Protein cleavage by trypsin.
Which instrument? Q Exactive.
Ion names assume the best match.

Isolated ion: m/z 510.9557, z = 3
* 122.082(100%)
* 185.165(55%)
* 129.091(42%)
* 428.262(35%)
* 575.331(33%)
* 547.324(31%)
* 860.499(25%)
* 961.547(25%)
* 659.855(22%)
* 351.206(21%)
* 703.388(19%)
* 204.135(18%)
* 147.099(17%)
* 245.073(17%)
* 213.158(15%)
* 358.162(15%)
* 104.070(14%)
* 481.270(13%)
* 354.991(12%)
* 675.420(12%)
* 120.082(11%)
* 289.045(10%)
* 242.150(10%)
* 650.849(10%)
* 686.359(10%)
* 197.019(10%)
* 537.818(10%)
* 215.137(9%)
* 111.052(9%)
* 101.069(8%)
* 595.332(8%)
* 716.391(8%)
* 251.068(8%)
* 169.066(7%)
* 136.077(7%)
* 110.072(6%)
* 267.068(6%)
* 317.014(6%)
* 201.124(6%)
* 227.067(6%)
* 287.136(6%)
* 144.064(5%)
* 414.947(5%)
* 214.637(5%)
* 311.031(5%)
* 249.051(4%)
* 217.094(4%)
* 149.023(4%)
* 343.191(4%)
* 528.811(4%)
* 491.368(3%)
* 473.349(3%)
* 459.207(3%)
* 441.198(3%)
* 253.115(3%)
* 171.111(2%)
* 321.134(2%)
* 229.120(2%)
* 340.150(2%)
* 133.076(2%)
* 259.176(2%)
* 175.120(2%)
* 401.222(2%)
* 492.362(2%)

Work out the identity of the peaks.
y2 +GK at 204.14; y3 +F at 351.21; y5 +PV at 547.32; y6 +K at 675.42; y8 +GQ at 860.50; y9 +T at 961.55; y9 2+ at 481.27; y10 2+ +L at 537.82; y11 2+ +D at 595.33; y12 2+ +E at 659.86; y13 2+ +L at 716.39; b2 +VL at 213.16; y10-H2O 2+ at 528.81; y12-H2O 2+ at 650.85; a2 at 185.17; TGQ internal at 287.14; LED-H2O internal at 340.15; LED internal at 358.16; EDLT internal at 459.21; immonium F at 120.08

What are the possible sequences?
VLEDLTGQKPVFGK
Est. probability: 99%

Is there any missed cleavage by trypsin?
No missed cleavages.

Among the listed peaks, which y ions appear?
y2, y3, y5, y6, y8, y9, y10, y11, y12 and y13.

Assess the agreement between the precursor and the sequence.
Calc. m/z 510.9557, error 0.0 ppm.